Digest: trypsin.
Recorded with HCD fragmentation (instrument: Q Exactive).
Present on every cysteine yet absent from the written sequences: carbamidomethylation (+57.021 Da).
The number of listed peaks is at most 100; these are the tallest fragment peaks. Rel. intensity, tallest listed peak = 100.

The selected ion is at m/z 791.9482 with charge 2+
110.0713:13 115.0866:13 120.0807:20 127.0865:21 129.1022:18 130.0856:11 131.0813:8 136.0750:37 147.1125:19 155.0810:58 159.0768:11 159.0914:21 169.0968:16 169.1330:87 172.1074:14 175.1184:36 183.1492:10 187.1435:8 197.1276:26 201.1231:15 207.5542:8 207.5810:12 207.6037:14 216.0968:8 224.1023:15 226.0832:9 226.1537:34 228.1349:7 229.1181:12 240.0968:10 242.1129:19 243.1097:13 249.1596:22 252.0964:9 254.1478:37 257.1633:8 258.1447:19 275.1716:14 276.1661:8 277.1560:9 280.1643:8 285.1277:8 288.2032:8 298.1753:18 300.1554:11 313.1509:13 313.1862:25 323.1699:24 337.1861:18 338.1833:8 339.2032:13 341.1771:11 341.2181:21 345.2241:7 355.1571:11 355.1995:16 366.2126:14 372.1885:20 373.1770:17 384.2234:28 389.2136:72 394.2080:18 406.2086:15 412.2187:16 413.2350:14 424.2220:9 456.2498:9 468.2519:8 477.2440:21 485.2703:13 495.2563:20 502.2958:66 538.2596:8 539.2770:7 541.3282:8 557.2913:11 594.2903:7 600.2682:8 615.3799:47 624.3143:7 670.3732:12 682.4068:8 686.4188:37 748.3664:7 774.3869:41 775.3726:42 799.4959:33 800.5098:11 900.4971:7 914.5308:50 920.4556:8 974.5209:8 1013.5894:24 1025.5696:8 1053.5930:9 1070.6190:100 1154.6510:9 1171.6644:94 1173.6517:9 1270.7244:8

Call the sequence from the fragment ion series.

The precursor, m/z 791.9482 with charge state 2+, has neutral mass 1581.882 Da.

We read the y series from the C-terminus, starting from water plus a proton (19.018):
y1 147.1125: +128.0947 = K
y2 275.1716: +128.0591 = Q
y3 389.2136: +114.0420 = N
y4 502.2958: +113.0822 = L/I
y5 615.3799: +113.0841 = L/I
y6 686.4188: +71.0389 = A
y7 799.4959: +113.0771 = L/I
y8 914.5308: +115.0349 = D
y9 1013.5894: +99.0586 = V
y10 1070.6190: +57.0296 = G
y11 1171.6644: +101.0454 = T
y12 1270.7244: +99.0600 = V
From the final y ion to the full peptide (MH+): 312.16 = a gap, not read here

b ions, from the N-terminus, starting at a proton (1.007):
b2 159.0768: +158.0695 = a gap that could be A + S, or G + T
b3 216.0968: +57.0200 = G
b4 313.1509: +97.0541 = P
b5 412.2187: +99.0678 = V

These steps get as far as (158.0695 Da)GPVTGVDLALLNQK, leaving the gaps open. L = Leu or Ile.

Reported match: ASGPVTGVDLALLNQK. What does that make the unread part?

AS accounts for the 158.0695 gap (calc. 158.069).
The peptide's calculated mass is 1581.873 Da.

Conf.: 99%
Fragment assignments: y1-H2O (129.1022), y1-NH3 (130.0856), a2 (131.0813), y1 (147.1125), b2 (159.0768), b3 (216.0968), int SGP-H2O (224.1023), int SGP (242.1129), int GPV (254.1478), y2-NH3 (258.1447), y2 (275.1716), int PVT-H2O (280.1643), int PVT (298.1753), int DLA (300.1554), b4 (313.1509), int LLN (341.2181), int GPVT (355.1995), y3-NH3 (372.1885), a5 (384.2234), y3 (389.2136), b5-H2O (394.2080), b5 (412.2187), y4-NH3 (485.2703), b6-H2O (495.2563), y4 (502.2958), y5 (615.3799), y6 (686.4188), y7 (799.4959), y8 (914.5308), y9 (1013.5894), y10-NH3 (1053.5930), y10 (1070.6190), y11-NH3 (1154.6510), y11 (1171.6644), y12 (1270.7244)